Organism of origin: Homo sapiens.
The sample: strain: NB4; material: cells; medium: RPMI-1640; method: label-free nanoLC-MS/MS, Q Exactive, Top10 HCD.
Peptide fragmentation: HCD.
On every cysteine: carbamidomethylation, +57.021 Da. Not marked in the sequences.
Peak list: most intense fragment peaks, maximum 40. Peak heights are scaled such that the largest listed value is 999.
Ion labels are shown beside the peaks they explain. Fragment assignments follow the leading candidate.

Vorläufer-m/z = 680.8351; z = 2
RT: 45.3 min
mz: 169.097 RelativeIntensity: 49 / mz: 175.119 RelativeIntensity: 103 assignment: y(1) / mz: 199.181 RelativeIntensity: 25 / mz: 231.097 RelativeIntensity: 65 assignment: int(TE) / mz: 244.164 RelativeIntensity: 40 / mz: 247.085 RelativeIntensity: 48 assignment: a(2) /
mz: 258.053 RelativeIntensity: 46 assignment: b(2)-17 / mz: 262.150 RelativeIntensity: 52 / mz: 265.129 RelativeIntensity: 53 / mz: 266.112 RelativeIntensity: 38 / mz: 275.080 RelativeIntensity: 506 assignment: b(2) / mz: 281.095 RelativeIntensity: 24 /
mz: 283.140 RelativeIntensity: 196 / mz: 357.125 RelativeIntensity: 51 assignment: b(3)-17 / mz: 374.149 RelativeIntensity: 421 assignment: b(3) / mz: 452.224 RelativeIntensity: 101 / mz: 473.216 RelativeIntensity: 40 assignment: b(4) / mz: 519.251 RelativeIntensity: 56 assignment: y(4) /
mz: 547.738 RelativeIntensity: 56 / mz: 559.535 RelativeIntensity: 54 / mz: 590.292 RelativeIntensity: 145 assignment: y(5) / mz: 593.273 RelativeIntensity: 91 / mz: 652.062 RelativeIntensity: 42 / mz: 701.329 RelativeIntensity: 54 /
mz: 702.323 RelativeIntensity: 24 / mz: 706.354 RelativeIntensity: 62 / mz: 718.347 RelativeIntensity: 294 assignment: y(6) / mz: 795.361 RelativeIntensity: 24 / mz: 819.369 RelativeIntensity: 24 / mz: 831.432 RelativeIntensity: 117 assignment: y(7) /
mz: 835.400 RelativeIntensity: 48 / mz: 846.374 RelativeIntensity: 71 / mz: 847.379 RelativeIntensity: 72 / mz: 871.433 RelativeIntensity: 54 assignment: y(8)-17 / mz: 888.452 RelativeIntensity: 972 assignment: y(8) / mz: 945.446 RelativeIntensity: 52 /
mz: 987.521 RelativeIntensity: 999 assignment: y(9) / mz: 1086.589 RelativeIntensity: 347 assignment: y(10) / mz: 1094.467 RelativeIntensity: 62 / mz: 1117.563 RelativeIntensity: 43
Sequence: NCVVGIQANTER, probability 0.99
Formula: C54H93N19O20S
Monoisotopic mass: 1359.6565 Da
Bonds covered: 8 of 11
Protein match: Fumarate hydratase, mitochondrial (FH, P07954)
Residues: 433-444
Protein's organism: Homo sapiens
Measured neutral mass: 1359.656 Da
Order taken from the database: N1-C2, N9-E11